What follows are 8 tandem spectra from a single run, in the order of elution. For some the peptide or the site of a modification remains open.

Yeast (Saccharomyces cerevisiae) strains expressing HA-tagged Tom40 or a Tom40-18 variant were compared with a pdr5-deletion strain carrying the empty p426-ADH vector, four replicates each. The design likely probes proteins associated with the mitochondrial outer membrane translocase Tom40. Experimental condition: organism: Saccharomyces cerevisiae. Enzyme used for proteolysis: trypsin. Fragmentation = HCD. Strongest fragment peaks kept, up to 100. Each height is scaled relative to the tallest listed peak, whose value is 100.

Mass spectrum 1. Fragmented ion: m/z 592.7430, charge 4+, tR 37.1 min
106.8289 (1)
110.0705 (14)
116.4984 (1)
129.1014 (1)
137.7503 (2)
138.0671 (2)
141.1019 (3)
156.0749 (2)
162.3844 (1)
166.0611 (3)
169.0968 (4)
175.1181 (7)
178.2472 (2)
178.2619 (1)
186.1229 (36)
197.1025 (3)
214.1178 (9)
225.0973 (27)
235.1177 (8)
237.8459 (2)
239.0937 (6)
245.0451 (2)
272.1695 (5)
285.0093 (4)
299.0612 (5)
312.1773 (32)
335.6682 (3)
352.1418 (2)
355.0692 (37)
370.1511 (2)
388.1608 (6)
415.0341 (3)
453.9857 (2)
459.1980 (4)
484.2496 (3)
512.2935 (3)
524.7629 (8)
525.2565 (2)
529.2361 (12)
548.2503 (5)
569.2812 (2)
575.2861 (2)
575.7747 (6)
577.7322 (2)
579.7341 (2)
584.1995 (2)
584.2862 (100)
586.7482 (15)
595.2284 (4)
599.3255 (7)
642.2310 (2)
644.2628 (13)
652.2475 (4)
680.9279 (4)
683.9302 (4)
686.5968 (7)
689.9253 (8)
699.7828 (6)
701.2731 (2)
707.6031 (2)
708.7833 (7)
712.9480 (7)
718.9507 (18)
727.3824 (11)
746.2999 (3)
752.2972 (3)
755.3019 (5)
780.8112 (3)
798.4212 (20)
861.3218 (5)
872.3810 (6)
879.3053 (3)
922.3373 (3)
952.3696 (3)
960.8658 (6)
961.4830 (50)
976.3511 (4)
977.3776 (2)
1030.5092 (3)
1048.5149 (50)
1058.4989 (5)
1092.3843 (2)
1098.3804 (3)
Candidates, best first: {"NVPHGC[+71.0371]EGSEDN[+0.9840]GQSDDKDHR": "90%"}
Neutral mass: 2366.943 Da
Peaks accounted for: {"186.1229": "a2", "312.1773": "y2", "718.9507": "y19^3", "586.7482": "y10^2", "110.0705": "imm. H", "644.2628": "y11^2", "529.2361": "y9^2", "214.1178": "b2", "175.1181": "y1", "708.7833": "y12^2", "686.5968": "y18^3", "872.3810": "y7", "960.8658": "y17^2", "699.7828": "y12-18^2", "652.2475": "internal PHGC[+71.0371]EG", "595.2284": "internal PHGC[+71.0371]E", "780.8112": "y14^2", "752.2972": "y13^2", "335.6682": "y5^2"}

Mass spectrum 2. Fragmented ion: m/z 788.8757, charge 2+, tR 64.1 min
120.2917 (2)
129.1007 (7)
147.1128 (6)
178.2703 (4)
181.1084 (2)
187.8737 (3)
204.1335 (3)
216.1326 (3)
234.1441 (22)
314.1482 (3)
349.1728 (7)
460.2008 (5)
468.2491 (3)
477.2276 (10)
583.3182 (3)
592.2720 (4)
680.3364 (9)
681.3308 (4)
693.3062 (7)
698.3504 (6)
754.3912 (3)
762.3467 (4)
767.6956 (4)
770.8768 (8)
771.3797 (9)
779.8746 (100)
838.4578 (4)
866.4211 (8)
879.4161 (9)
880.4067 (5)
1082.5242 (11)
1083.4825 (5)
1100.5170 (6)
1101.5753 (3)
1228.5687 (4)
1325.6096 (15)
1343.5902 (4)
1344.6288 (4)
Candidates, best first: {"(+42.01)-RDGVLDSVTDQDSK": "80%", "other": "20%"}
Neutral mass: 1575.737 Da
Peaks accounted for: {"779.8746": "p-18^2", "234.1441": "y2", "1325.6096": "b12-18", "1082.5242": "b10-18", "477.2276": "y4", "879.4161": "y8", "680.3364": "b6-18", "866.4211": "b8-18", "349.1728": "y3", "693.3062": "y6", "129.1007": "y1-18", "1100.5170": "b10", "147.1128": "y1", "698.3504": "b6", "1083.4825": "b10-17", "460.2008": "y4-17", "681.3308": "b6-17", "1343.5902": "b12", "1228.5687": "b11", "314.1482": "b2", "583.3182": "b5", "216.1326": "y2-18"}

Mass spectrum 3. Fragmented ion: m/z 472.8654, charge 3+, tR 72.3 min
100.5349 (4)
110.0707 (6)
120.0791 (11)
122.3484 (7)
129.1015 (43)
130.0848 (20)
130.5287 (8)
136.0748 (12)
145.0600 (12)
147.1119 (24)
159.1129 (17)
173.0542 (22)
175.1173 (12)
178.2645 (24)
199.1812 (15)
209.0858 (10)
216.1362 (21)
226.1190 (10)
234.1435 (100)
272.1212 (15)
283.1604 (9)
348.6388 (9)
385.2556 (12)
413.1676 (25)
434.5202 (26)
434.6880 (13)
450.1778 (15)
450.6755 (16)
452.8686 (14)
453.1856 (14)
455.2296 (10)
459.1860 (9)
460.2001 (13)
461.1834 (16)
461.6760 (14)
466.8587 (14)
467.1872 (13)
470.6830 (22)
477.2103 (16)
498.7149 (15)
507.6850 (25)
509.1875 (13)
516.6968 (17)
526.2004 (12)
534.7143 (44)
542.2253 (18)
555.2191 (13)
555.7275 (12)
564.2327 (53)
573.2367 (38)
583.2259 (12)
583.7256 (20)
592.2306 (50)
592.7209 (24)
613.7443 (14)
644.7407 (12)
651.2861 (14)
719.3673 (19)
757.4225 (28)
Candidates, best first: {"DGVLDSVTDQDSK plus a calcium ion in place of two protons (+37.947 Da), site not determined": "90%"}
Neutral mass: 1415.574 Da
Peaks accounted for: {"234.1435": "y2", "564.2327": "y10-18^2", "129.1015": "y1-18", "573.2367": "y10^2", "434.5202": "y12^3", "507.6850": "y9-18^2", "147.1119": "y1", "173.0542": "b2", "216.1362": "y2-18", "130.0848": "y1-17", "516.6968": "y9^2", "272.1212": "b3", "466.8587": "p-18^3", "651.2861": "y12^2", "460.2001": "y4-17", "467.1872": "p-17^3", "145.0600": "a2"}

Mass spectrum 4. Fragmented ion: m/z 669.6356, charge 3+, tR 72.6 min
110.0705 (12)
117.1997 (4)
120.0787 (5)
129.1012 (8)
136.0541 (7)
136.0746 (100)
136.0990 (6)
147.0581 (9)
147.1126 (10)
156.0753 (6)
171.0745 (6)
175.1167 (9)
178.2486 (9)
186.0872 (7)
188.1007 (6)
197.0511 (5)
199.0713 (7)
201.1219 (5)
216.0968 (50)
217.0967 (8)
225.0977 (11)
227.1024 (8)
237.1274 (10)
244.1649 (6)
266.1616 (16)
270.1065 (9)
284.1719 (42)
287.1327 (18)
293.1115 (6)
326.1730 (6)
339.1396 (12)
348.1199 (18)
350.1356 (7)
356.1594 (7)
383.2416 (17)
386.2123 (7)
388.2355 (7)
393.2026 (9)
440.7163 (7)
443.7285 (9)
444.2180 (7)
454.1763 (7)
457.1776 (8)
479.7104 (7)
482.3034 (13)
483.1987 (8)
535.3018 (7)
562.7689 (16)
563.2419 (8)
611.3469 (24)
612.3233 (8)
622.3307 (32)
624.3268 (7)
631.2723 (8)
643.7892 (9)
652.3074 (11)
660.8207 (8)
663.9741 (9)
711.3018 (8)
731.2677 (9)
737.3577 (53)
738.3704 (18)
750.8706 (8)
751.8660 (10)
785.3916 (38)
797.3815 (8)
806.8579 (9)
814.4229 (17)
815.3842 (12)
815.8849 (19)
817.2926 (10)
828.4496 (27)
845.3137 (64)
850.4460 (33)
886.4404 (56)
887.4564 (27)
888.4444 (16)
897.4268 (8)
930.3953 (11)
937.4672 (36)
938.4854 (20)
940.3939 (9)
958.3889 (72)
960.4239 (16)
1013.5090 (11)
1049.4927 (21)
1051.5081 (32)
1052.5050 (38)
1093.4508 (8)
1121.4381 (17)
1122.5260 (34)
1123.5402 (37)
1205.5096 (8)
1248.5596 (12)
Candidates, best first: {"[+27.9949]-ADYESHNLYTC[+71.0371]EVVHK": "35%", "other": "65%"}
Neutral mass: 2005.885 Da
Peaks accounted for: {"136.0746": "imm. Y", "958.3889": "b8", "845.3137": "b7", "886.4404": "y7", "284.1719": "y2", "785.3916": "y6", "611.3469": "y5", "1049.4927": "y8", "815.8849": "y13^2+i", "1121.4381": "b9", "383.2416": "y3", "266.1616": "y2-18", "482.3034": "y4", "339.1396": "internal SHN", "815.3842": "y13^2", "110.0705": "imm. H", "930.3953": "a8", "147.1126": "y1", "393.2026": "y6^2", "443.7285": "y7^2", "940.3939": "b8-18", "731.2677": "b6", "1093.4508": "a9", "129.1012": "y1-18", "750.8706": "y12^2", "350.1356": "a3"}

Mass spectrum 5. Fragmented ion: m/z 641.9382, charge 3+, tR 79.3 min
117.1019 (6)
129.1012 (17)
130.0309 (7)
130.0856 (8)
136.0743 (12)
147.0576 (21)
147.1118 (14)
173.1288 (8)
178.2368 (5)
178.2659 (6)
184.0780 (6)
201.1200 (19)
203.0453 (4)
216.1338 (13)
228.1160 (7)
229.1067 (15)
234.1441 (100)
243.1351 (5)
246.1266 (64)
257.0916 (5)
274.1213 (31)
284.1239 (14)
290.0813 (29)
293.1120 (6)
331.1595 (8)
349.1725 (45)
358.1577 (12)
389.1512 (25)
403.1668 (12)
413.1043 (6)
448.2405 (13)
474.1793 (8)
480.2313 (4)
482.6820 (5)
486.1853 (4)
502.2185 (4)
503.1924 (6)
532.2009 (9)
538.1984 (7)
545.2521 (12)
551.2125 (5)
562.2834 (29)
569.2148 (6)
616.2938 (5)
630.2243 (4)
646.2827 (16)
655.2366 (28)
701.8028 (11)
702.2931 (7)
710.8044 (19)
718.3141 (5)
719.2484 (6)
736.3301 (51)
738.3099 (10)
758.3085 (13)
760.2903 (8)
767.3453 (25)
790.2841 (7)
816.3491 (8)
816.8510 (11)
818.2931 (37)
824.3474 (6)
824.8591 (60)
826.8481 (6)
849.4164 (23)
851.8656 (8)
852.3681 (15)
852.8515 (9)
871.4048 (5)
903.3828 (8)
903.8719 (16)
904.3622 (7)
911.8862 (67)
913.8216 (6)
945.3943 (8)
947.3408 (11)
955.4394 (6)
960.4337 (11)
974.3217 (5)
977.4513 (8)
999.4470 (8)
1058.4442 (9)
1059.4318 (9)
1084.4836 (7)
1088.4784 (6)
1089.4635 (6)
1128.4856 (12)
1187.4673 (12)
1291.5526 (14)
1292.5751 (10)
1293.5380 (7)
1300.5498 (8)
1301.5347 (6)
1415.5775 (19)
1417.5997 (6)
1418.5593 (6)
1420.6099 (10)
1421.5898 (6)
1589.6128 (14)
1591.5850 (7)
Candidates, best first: {"VC(+71.04)DIEYEQLC(+71.04)NVDSK, carrying an aluminium ion in place of three protons (+23.958 Da) at an undetermined site": "40%", "other": "60%"}
Neutral mass: 1922.793 Da
Peaks accounted for: {"234.1441": "y2", "246.1266": "a2", "736.3301": "y6", "349.1725": "y3", "818.2931": "b6", "274.1213": "b2", "562.2834": "y5", "290.0813": "internal C[+71.0371]D", "655.2366": "b5", "389.1512": "b3", "849.4164": "y7", "129.1012": "y1-18", "903.8719": "y14-18^2", "147.1118": "y1", "448.2405": "y4", "216.1338": "y2-18", "545.2521": "y5-17", "403.1668": "internal C[+71.0371]DI", "136.0743": "imm. Y", "816.8510": "y13-18^2", "960.4337": "y8-17", "947.3408": "b7", "331.1595": "y3-18", "130.0856": "y1-17", "904.3622": "y14-17^2", "293.1120": "internal YE", "503.1924": "internal C[+71.0371]NVD", "718.3141": "y6-18", "480.2313": "y8-18^2"}

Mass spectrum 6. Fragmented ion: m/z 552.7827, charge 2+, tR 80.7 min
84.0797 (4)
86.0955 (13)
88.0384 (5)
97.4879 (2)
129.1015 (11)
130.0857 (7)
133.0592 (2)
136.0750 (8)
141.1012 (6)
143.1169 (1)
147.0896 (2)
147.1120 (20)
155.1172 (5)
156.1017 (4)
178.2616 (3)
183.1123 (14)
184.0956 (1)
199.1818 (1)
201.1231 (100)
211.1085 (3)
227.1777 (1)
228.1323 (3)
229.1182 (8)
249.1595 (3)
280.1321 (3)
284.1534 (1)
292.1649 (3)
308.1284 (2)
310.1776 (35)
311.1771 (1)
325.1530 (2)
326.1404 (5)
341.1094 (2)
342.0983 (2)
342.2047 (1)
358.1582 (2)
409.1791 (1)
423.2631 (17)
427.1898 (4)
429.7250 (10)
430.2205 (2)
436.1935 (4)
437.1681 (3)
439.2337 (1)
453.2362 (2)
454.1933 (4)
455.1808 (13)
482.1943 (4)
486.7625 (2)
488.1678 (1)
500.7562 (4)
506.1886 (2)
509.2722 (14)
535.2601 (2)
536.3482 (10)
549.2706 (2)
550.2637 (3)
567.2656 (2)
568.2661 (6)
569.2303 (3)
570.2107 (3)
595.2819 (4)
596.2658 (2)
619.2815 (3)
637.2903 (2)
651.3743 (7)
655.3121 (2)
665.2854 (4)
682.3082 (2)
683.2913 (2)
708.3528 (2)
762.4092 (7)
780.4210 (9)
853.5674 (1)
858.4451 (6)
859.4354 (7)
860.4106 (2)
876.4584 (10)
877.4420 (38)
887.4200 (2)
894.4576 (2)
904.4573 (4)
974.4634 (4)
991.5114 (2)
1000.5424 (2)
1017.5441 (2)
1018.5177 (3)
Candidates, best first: {"DINE(-18.01)DILYK": "35%", "D(-18.01)INEDILYK": "25%", "other": "40%"}
Localization is not certain.
Neutral mass: 1103.551 Da
Peaks accounted for (first sequence): {"201.1231": "a2", "310.1776": "y2", "147.1120": "y1", "423.2631": "y3", "86.0955": "imm. L/I", "129.1015": "y1-18", "429.7250": "y7-18^2", "876.4584": "y7", "536.3482": "y4", "229.1182": "b2", "136.0750": "imm. Y", "762.4092": "y6", "130.0857": "y1-17", "651.3743": "y5", "859.4354": "y7-17", "858.4451": "y7-18", "326.1404": "b3-17", "88.0384": "a1", "665.2854": "b6-17", "454.1933": "b4", "211.1085": "b2-18", "292.1649": "y2-18", "437.1681": "b4-17", "569.2303": "b5", "325.1530": "b3-18", "453.2362": "internal E(-18.01)DIL", "430.2205": "y7-17^2", "682.3082": "b6", "341.1094": "internal NE(-18.01)D", "486.7625": "y8-17^2", "342.2047": "internal DIL", "199.1818": "internal IL-28", "227.1777": "internal IL"}

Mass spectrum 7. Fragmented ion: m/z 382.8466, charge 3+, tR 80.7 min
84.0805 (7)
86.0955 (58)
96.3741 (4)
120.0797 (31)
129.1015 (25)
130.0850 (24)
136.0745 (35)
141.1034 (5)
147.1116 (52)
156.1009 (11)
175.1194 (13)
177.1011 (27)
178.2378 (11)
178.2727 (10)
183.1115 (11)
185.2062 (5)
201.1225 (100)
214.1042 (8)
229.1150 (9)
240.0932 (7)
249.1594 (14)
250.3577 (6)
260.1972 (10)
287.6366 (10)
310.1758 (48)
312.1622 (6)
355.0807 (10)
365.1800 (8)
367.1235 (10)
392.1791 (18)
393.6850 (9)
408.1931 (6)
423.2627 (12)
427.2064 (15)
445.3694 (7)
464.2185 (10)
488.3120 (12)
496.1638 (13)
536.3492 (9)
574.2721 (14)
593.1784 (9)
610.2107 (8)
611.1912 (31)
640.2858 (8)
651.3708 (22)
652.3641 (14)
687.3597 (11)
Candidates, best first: {"DINEDILYK plus an aluminium ion in place of three protons (+23.958 Da), site not determined": "90%"}
Neutral mass: 1145.518 Da
Peaks accounted for: {"86.0955": "imm. L/I", "147.1116": "y1", "310.1758": "y2", "136.0745": "imm. Y", "611.1912": "b5", "129.1015": "y1-18", "130.0850": "y1-17", "651.3708": "y5", "496.1638": "b4", "423.2627": "y3", "367.1235": "b3", "593.1784": "b5-18", "536.3492": "y4", "84.0805": "imm. K-17"}

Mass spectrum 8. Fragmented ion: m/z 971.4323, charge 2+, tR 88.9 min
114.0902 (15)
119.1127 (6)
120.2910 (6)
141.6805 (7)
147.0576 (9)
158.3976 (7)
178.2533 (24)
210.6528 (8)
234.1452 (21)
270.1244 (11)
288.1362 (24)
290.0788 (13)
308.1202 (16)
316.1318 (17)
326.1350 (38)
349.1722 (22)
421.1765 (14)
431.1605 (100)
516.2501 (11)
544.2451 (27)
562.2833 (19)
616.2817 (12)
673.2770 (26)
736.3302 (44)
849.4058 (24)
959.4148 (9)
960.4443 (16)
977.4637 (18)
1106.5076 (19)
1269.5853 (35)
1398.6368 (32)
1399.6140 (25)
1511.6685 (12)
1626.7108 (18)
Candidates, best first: {"[+42.0106]-VC[+71.0371]DIEYEQLC[+71.0371]NVDSK": "40%", "other": "60%"}
Neutral mass: 1940.850 Da
Peaks accounted for: {"431.1605": "b3", "736.3302": "y6", "1269.5853": "y10", "1398.6368": "y11", "544.2451": "b4", "673.2770": "b5", "288.1362": "a2", "849.4058": "y7", "349.1722": "y3", "234.1452": "y2", "1106.5076": "y9", "562.2833": "y5", "1626.7108": "y13", "977.4637": "y8", "316.1318": "b2", "960.4443": "y8-17", "114.0902": "a1", "290.0788": "internal C[+71.0371]D", "516.2501": "a4"}